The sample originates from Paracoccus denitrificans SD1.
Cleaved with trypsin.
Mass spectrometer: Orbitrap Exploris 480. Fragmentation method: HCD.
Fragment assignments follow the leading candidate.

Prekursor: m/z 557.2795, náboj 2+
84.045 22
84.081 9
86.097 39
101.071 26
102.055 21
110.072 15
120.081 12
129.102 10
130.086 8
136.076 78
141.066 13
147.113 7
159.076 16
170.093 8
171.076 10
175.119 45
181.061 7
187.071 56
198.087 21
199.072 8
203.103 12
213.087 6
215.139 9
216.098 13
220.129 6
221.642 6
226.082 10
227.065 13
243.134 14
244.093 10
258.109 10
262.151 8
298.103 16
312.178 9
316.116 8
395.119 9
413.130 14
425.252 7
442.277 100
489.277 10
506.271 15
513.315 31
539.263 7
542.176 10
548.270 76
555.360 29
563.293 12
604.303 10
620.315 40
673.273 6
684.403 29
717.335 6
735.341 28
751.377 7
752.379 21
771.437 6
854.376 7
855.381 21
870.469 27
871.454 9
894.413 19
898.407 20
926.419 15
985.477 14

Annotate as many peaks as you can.
y4 442.277 | precursor-18^2 548.270 | y1 175.119 | Imm-L/I 86.097 | y6 684.403 | y5 555.360 | y8 870.469 | a1 101.071 | Imm-E-18 84.045 | Imm-E 102.055 | int(GEE-18) 298.103 | b4-17 413.130 | a2 216.098 | b2-17 227.065 | b2-18 226.082 | b5-17 542.176 | b2 244.093 | int(GEE) 316.116 | y4-17 425.252

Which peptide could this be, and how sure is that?
#1 QDGEELPAVR | near certain, 99%
Likely interfering peptide: QSYDGGPFSR, 2+, precursor 557.25. Ions: y2 262.151 | y4 506.271 | y5 563.293 | y6 620.315 | y7 735.341 | y8 898.407